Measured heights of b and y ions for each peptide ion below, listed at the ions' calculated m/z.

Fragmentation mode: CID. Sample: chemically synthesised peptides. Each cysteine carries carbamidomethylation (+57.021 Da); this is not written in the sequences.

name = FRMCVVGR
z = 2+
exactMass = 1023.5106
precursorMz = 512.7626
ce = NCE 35
MZ | Relative intensity | Annotation
175.119 | 130 | y1
215.642 | 120 | y4^2+
232.140 | 130 | y2
298.128 | 20 | b4^2+
304.177 | 220 | b2
331.209 | 160 | y3
347.662 | 20 | b5^2+
361.178 | 20 | y6^2+
425.707 | 30 | b7^2+
430.277 | 310 | y4
435.217 | 50 | b3
439.228 | 110 | y7^2+
590.308 | 320 | y5
595.248 | 80 | b4
694.316 | 230 | b5
721.348 | 999 | y6
793.385 | 440 | b6
850.406 | 340 | b7
877.449 | 40 | y7
$$$$

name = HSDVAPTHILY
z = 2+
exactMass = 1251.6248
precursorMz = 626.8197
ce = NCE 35
MZ | Relative intensity | Annotation
225.098 | 30 | b2
295.165 | 50 | y2
340.125 | 30 | b3
423.199 | 569 | b8^2+
439.194 | 40 | b4
457.261 | 10 | y8^2+
479.741 | 919 | b9^2+
510.231 | 90 | b5
536.283 | 999 | b10^2+
545.308 | 40 | y4
708.331 | 30 | b7
743.409 | 70 | y6
814.446 | 50 | y7
845.390 | 80 | b8
913.514 | 30 | y8
958.474 | 70 | b9
1028.541 | 40 | y9
1071.558 | 20 | b10
1115.573 | 30 | y10
$$$$

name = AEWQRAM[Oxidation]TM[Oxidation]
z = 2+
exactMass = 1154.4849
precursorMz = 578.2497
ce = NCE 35
MZ | Relative intensity | Annotation
166.053 | 10 | y1
201.087 | 40 | b2
267.101 | 170 | y2
387.166 | 60 | b3
414.136 | 80 | y3
478.210 | 999 | y7^2+
485.173 | 110 | y4
495.727 | 30 | b8^2+
515.225 | 50 | b4
542.731 | 20 | y8^2+
641.275 | 220 | y5
671.326 | 170 | b5
742.363 | 150 | b6
769.333 | 150 | y6
889.398 | 280 | b7
955.412 | 120 | y7
990.446 | 120 | b8
$$$$